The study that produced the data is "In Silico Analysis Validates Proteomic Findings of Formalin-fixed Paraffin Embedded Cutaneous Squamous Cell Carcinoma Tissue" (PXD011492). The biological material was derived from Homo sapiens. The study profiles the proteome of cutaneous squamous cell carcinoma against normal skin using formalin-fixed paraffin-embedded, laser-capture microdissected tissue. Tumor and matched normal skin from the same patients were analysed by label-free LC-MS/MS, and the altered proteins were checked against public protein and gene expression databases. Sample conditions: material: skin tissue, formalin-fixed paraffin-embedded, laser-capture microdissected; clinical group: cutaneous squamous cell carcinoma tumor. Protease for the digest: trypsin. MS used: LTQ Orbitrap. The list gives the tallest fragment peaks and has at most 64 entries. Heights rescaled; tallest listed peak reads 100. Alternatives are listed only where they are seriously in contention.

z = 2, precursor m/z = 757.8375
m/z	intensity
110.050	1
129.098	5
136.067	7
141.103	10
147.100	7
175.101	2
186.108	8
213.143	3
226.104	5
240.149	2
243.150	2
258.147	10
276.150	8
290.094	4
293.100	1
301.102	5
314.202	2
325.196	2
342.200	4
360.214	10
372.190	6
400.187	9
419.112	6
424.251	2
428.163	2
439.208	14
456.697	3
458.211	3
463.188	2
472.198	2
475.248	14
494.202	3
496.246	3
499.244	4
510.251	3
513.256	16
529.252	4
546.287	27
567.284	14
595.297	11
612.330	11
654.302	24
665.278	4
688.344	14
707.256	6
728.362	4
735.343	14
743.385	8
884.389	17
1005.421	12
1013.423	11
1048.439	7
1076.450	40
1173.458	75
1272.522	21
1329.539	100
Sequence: (cam)-KGVC(cam)EETSGAYEK (medium, 80%); or K(cam)GVC(cam)EETSGAYEK (very low, 10%)
Protein match: Protein AMBP (AMBP, P02760); Residues: 88-100; Protein's organism: Homo sapiens
Peak identities, assuming the first:
110.050	1	?
129.098	5	?
136.067	7	?
141.103	10	?
147.100	7	?
175.101	2	?
186.108	8	?
213.143	3	?
226.104	5	?
240.149	2	?
243.150	2	?
258.147	10	y2-H2O
276.150	8	y2
290.094	4	?
293.100	1	?
301.102	5	?
314.202	2	?
325.196	2	?
342.200	4	?
360.214	10	?
372.190	6	?
400.187	9	?
419.112	6	?
424.251	2	?
428.163	2	?
439.208	14	y3
456.697	3	?
458.211	3	?
463.188	2	?
472.198	2	?
475.248	14	?
494.202	3	b9-H2O 2+
496.246	3	?
499.244	4	?
510.251	3	y4
513.256	16	?
529.252	4	?
546.287	27	?
567.284	14	?
595.297	11	?
612.330	11	?
654.302	24	y6
665.278	4	y12 2+
688.344	14	?
707.256	6	?
728.362	4	?
735.343	14	?
743.385	8	?
884.389	17	y8
1005.421	12	b9
1013.423	11	y9
1048.439	7	?
1076.450	40	b10
1173.458	75	y10
1272.522	21	y11
1329.539	100	y12